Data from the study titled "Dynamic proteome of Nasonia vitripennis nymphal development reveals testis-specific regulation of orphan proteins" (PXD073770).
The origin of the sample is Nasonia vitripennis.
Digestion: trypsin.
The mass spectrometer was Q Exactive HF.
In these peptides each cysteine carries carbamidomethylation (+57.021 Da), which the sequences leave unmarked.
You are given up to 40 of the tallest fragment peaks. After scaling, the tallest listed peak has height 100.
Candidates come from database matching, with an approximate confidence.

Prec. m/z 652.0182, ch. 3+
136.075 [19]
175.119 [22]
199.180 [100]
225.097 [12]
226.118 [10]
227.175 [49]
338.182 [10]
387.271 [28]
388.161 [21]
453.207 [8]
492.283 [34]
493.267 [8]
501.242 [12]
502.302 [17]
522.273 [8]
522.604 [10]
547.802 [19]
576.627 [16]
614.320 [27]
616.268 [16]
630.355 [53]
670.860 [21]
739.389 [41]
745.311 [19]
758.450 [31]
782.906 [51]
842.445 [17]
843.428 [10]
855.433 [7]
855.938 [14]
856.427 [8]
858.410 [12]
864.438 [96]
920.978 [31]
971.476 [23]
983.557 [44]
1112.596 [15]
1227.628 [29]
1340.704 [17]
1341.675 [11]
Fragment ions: 199.180 (a2+) | 864.438 (y14++) | 630.355 (y5+) | 782.906 (y13++) | 227.175 (b2+) | 983.557 (y8+) | 739.389 (y12++) | 492.283 (y8++) | 920.978 (y15++) | 758.450 (y6+) | 1227.628 (y10+) | 387.271 (y3+) | 614.320 (y15+++) | 971.476 (b8+) | 175.119 (y1+) | 670.860 (y11++) | 388.161 (int(YSH)) | 547.802 (y9-H2O++) | 136.075 (immonium Y) | 502.302 (y4+) | 842.445 (b7+) | 1340.704 (y11+) | 576.627 (y14+++) | 1112.596 (y9+) | 855.938 (y14-H2O++ isotope) | 501.242 (int(LYSH)) | 225.097 (int(SH)) | 226.118 (int(PQ)) | 522.604 (y13+++ isotope) | 338.182 (int(SHL)) | 453.207 (int(SHLD)) | 522.273 (y13+++) | 855.433 (y14-H2O++)
Suggested sequence: ILYSHLDEPQKQDIVR
Est. probability: 99%
Molecular formula: C87H140N24O27
Calculated monoisotopic mass: 1953.0320 Da
Error: +0.4 ppm
Explained intensity: 92%
Backbone bonds with an ion: 13 of 15
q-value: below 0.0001
From protein: Aconitate hydratase, mitochondrial (A0A7M7IW42)
Protein positions: 74-89
Organism: Nasonia vitripennis
Measured neutral mass: 1953.033 Da
Order taken from the database: P9-Q10, I14-V15